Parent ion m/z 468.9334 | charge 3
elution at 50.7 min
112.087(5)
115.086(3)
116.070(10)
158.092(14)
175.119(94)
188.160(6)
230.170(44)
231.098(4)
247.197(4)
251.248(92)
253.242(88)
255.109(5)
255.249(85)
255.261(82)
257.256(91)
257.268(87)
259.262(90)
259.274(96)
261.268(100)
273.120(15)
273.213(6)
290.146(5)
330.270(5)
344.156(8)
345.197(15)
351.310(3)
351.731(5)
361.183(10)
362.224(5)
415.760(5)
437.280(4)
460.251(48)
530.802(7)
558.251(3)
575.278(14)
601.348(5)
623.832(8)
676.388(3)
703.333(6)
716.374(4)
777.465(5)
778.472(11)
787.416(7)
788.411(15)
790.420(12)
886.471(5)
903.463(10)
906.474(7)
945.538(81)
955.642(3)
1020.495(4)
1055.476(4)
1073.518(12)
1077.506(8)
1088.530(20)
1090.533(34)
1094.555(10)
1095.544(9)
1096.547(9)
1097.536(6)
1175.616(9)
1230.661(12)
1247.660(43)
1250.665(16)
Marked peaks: {"175.12": "y1", "945.54": "b4", "460.25": "y4", "230.17": "cleaved tag", "273.12": "y2-NH3", "345.20": "b1", "575.28": "y5", "158.09": "y1-NH3", "361.18": "y3", "344.16": "y3-NH3", "530.80": "y7²⁺", "703.33": "y6", "415.76": "b3²⁺", "601.35": "int K(+229.16)QD", "112.09": "R-NH3 immonium", "290.15": "y2", "351.73": "b2²⁺", "558.25": "y5-NH3"}
Suggested sequence: (+229.16)-DK(+229.16)QDVADR [confident, 99%]
Modifications: a TMT 6/10/11-plex tag on the N-terminus and a TMT 6/10/11-plex tag on K2; Chemical formula: C53[13C]8H103N15[15N]2O20; Calculated mass: 1403.7774 Da; Mass error: +0.7 ppm; Bond coverage: 7 of 7; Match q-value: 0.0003; Species: Mytilus galloprovincialis; Measured neutral mass: 1403.778 Da

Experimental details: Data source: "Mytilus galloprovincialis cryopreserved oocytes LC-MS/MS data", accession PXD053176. Sampled organism(s): Mytilus galloprovincialis. Sample conditions: material: oocytes; multiplexed conditions: seawater control, DMSO 1.5 M, ethylene glycol 1.5 M, each cryoprotectant with flash freezing or monitored slow freezing; fraction: 3. Digestion of the proteins employed trypsin. The instrument was LTQ Orbitrap Elite.